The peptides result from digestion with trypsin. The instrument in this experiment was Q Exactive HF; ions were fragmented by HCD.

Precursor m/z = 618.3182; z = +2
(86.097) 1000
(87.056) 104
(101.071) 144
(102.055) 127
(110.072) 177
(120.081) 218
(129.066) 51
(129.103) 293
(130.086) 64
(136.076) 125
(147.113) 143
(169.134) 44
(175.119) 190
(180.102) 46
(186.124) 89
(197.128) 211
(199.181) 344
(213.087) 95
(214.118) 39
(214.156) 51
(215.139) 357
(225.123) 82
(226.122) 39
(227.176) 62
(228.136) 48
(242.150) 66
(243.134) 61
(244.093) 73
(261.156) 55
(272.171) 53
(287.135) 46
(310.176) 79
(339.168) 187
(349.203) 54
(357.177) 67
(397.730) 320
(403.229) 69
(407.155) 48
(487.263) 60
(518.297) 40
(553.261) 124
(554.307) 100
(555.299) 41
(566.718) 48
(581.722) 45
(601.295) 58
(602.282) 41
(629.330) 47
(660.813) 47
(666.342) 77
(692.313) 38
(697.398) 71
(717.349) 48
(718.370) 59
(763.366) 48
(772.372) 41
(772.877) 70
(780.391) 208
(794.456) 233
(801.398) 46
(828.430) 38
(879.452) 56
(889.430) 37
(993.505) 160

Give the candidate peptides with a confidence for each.
EINVNINEYK
Confidence: very high
Competing matches: n/a

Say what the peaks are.
86.097 immonium L/I, 87.056 immonium N, 102.055 a_1+, 129.103 y_1-H2O+, 130.086 y_1-NH3+, 136.076 immonium Y, 147.113 y_1+, 186.124 internal NV-CO, 214.118 internal NV, 215.139 a_2+, 225.123 b_2-H2O+, 228.136 internal IN, 243.134 b_2+, 244.093 internal NE, 310.176 y_2+, 339.168 b_3-H2O+, 357.177 b_3+, 407.155 internal NEY, 553.261 y_4+, 666.342 y_5+, 763.366 y_6-NH3+, 780.391 y_6+, 879.452 y_7+, 993.505 y_8+

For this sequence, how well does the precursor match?
The theoretical value, m/z 618.3170, yields a relative error of +2.0 ppm.

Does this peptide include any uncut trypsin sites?
No, none.

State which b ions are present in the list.
b2 and b3.

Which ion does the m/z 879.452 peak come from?
m/z 879.452, ion y_7+, the last 7 residues (VNINEYK), charge 1+.